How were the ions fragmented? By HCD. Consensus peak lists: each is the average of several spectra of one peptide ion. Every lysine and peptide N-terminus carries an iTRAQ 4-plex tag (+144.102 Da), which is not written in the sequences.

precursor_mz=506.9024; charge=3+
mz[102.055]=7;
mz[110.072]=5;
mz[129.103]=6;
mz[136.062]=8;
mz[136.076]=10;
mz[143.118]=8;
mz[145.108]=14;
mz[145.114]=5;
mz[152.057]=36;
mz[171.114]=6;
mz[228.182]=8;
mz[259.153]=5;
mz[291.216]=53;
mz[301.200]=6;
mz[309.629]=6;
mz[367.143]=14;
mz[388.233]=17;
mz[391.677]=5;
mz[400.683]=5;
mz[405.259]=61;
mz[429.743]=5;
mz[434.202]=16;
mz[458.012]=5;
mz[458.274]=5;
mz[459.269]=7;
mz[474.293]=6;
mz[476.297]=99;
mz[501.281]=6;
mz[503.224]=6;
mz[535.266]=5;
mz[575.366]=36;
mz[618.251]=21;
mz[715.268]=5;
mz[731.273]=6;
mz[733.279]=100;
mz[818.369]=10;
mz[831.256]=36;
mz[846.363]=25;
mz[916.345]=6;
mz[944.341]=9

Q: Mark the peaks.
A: 291.216: y1 +K; 405.259: y2 +N; 476.297: y3 +A; 575.366: y4 +V; 434.202: b3 +SSD; 831.256: b6 +S[Phospho]DD; 944.341: b7 +I; 388.233: y2-17; 459.269: y3-17; 503.224: b4-98; 618.251: b5-98; 733.279: b6-98; 846.363: b7-98; 916.345: a7; 143.118: internal-VA-28; 171.114: internal-VA; 145.108: whole tag

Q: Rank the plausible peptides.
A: SSDS[Phospho]DDIVANK
Reliability: fairly confident, 95%

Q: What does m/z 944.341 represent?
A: The peak at m/z 944.341 is assigned to b7, which represents the first 7 residues (SSDSDDI), charge 1+.

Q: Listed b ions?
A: b3, b6 and b7.

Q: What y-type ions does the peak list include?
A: y1, y2, y3 and y4.